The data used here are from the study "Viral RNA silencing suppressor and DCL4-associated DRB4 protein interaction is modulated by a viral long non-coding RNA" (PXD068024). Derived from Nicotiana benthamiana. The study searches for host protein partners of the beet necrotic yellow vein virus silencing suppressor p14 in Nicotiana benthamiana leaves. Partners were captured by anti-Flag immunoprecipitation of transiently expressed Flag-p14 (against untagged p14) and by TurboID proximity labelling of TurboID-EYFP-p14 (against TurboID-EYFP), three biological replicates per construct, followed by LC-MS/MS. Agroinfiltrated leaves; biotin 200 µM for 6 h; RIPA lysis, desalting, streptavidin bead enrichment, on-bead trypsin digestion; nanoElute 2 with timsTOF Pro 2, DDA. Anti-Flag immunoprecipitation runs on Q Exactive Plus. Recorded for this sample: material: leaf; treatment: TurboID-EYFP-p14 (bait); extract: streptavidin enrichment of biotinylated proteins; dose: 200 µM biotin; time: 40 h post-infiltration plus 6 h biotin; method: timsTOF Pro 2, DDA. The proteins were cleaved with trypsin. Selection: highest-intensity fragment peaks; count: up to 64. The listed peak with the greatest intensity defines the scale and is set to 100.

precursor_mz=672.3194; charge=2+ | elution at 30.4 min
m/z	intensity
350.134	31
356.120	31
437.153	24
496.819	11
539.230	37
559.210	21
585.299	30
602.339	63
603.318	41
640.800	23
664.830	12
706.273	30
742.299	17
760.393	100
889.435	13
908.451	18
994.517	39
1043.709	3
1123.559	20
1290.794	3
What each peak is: 602.339 y5 | 760.393 y7 | 994.517 y9 | 350.134 b3 | 742.299 b7 | 585.299 y5-NH3 | 1123.559 y10-H2O
Rank 1: SDFSFSAPPNFK
Confidence: 90%
Could also be: n/a
PTMs: none
Calculated mass: 1342.6194 Da
Explained intensity: 53%
Bonds covered: 3 of 11
Observed mass: 1342.624 Da
Order not shown by the fragments: S1-F3, S4-F5, S6-A7, P8-K12